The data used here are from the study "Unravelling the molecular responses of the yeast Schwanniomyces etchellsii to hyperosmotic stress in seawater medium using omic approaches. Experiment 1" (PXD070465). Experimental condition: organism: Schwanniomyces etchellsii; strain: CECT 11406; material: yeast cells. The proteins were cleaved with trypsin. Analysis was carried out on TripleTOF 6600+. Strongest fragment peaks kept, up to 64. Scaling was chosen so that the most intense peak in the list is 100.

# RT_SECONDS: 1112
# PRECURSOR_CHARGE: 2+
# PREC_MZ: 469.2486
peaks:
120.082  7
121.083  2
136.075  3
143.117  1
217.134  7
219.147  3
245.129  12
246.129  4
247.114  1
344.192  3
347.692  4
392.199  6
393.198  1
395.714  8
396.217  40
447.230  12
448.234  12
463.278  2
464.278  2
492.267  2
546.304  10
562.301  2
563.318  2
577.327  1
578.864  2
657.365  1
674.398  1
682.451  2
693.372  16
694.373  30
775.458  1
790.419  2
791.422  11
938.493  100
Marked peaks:
y4	447.230
y5 +V	546.304
y6 +F	693.372
y7 +P	790.419
y7++	395.714
b2 +FP	245.129
b3 +F	392.199
b5 +VA	562.301
a2	217.134
immonium F	120.082
Call: FPFVANSR
Match probability: 99%
Next best: none in contention
PTMs: none; Precursor mass error: +1.0 ppm; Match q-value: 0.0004; Order not fixed by the main ion series: N6-R8